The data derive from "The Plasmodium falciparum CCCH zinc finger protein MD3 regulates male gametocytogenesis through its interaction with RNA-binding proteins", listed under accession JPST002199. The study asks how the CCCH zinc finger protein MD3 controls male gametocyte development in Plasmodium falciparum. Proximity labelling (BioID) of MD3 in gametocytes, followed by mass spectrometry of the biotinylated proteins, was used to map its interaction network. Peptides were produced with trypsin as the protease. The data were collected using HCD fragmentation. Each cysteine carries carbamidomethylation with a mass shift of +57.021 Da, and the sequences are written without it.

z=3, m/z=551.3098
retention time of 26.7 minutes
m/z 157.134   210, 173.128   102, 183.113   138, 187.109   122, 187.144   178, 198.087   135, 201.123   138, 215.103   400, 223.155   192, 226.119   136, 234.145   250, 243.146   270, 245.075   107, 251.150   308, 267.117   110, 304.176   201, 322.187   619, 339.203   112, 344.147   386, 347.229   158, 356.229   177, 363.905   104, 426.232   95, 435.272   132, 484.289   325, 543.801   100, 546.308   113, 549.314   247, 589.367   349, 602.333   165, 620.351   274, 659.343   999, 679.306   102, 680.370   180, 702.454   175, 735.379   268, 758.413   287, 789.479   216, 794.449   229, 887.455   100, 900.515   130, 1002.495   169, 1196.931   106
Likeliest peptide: ALHLNADQSINKLSK
Estimated probability: 0.99
Mods: none; Monoisotopic mass: 1650.9053 Da; Error: +1.4 ppm; Explained intensity: 37%; Order not fixed by the main ion series: A1-H3, N11-K12, S14-K15
Ion assignments:
157.134  a2
234.145  y2
304.176  b3-H2O
322.187  b3
347.229  y3
356.229  internal INK
435.272  b4
549.314  b5
589.367  y5
620.351  b6
702.454  y6
735.379  b7
789.479  y7
900.515  y8-NH3
Probable second peptide in the scan: VDEVGGEALGR (2+), giving b2 215.103, b3 344.147, y7 659.343, y8 758.413, y9 887.455